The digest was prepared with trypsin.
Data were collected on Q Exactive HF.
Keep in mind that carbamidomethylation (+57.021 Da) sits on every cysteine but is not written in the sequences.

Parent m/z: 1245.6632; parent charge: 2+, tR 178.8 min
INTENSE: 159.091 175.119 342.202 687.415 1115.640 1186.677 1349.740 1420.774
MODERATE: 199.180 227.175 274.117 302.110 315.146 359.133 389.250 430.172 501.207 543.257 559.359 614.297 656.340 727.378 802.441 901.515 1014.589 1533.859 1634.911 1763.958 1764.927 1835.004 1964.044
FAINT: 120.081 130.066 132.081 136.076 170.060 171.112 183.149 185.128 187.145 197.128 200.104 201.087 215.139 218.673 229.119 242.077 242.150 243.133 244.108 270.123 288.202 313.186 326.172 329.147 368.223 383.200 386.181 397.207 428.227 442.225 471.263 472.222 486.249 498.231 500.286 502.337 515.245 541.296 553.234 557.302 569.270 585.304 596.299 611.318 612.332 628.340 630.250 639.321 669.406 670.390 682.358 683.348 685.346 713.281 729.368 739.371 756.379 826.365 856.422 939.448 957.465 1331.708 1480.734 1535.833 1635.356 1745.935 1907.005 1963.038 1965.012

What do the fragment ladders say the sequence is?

The precursor ion at m/z 1245.6632 carries charge 2+, so its neutral mass is 2489.312 Da.

Series: y; read from: C-terminus; start: water plus a proton (19.018):
y1 175.119: +156.101 = R
y2 288.202: +113.083 = L/I
y3 389.250: +101.048 = T
y4 502.337: +113.087 = L/I
y5 559.359: +57.022 = G
y6 687.415: +128.056 = Q
y7 802.441: +115.026 = D
y8 901.515: +99.074 = V
y9 1014.589: +113.074 = L/I
y10 1115.640: +101.051 = T
y11 1186.677: +71.037 = A
y12 1349.740: +163.063 = Y
y13 1420.774: +71.034 = A
y14 1533.859: +113.085 = L/I
y15 1634.911: +101.052 = T
y16 1763.958: +129.047 = E
y17 1835.004: +71.046 = A
Last y ion to MH+: 655.32 = a gap of unknown composition

b ions, from the N-terminus, starting at a proton (1.007):
b2 227.175: +226.168 = tentatively L/I + L/I
b3 342.202: +115.027 = D
b5 585.304: +243.102 = a gap that fits D + K, or D + Q, or E + N, or G + W (order open)
b6 656.340: +71.036 = A
b7 727.378: +71.038 = A
b8 856.422: +129.044 = E
b9 957.465: +101.043 = T

These singly charged ions give only part of the sequence: <226.168>D<243.102>AAETLAYATLVDQGLTLR. L = Leu or Ile.

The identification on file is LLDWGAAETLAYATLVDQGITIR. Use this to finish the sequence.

Gap 226.168 -> LL (226.168)
Gap 243.102 -> WG (243.101)
The peptide's calculated mass is 2489.317 Da.

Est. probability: 0.99
Ion assignments:
mz,ion
136.076,imm Y
159.091,imm W
171.112,int GI
175.119,y1
185.128,int LA
187.145,int TL-CO
197.128,int TL-H2O
199.180,a2
200.104,int GAA
201.087,int AE
215.139,int TL
227.175,b2
229.119,int LD
244.108,int WG
288.202,y2
315.146,int WGA
329.147,int GAAE
342.202,b3
359.133,int DWG
386.181,int WGAA
389.250,y3
430.172,int DWGA
472.222,int LDWG
502.337,y4
559.359,y5
585.304,b5
656.340,b6
669.406,y6-H2O
670.390,y6-NH3
687.415,y6
727.378,b7
802.441,y7
856.422,b8
901.515,y8
939.448,b9-H2O
957.465,b9
1014.589,y9
1115.640,y10
1186.677,y11
1349.740,y12
1420.774,y13
1533.859,y14
1634.911,y15
1745.935,y16-H2O
1763.958,y16
1835.004,y17
1963.038,y19
1964.044,y19+i